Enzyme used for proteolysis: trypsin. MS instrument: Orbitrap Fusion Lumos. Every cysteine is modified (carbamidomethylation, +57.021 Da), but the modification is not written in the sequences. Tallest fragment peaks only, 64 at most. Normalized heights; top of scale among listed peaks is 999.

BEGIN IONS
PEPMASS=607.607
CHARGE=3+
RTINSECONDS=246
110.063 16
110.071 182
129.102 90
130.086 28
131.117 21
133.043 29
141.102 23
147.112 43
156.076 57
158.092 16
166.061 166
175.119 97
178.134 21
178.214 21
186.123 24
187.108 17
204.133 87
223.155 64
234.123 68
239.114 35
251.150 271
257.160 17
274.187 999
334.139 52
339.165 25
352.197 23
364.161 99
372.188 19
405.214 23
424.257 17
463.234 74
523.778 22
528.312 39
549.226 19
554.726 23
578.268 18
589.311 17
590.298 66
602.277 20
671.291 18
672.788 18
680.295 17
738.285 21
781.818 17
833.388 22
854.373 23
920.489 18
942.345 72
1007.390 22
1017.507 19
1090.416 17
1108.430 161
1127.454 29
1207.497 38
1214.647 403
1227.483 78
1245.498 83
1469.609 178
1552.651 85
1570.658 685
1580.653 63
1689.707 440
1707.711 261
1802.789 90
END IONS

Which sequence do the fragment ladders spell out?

The 3+ precursor at m/z 607.607 corresponds to a neutral mass of 1819.799 Da.

Start at 19.018 (water plus a proton) and follow the y series from the C-terminus:
y1 147.112: +128.094 = K
y2 204.133: +57.021 = G
y3 364.161: +160.028 = C(+57.02)
y4 463.234: +99.073 = V
y5 578.268: +115.034 = D
y6 738.285: +160.017 = C(+57.02)
y(n) 1127.454: +389.169 = a stretch that the mass alone does not identify
y(n) 1469.609: +342.155 = a stretch that the mass alone does not identify
y(n) 1570.658: +101.049 = T
y(n) 1707.711: +137.053 = H
Final y -> MH+: 113.10 = L/I

Stepping through the b ions from the N-terminus, beginning from a proton (1.007):
b2 251.150: +250.143 = possibly H + L/I (order not shown)
b3 352.197: +101.047 = T

Sequence with mass gaps: LHT[342.155 Da][389.169 Da]CDVCGK. L = Leu or Ile.

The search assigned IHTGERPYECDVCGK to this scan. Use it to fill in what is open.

The gap of 342.155 is GER, calculated 342.165.
The gap of 389.169 is PYE, calculated 389.159.
Calculated mass 1819.798 Da; observed 1819.799 Da.

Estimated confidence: 99%
What each peak is: 147.112 -> y1, 204.133 -> y2, 364.161 -> y3, 463.234 -> y4, 578.268 -> y5, 738.285 -> y6, 1127.454 -> y9, 1469.609 -> y12, 1570.658 -> y13, 1707.711 -> y14, 854.373 -> y14^2, 251.150 -> b2, 352.197 -> b3, 129.102 -> y1-H2O, 130.086 -> y1-NH3, 186.123 -> y2-H2O, 187.108 -> y2-NH3, 1552.651 -> y13-H2O, 1689.707 -> y14-H2O, 671.291 -> b11-NH3^2, 223.155 -> a2, 239.114 -> int. HT, 110.071 -> immonium H, 133.043 -> immonium C(cam)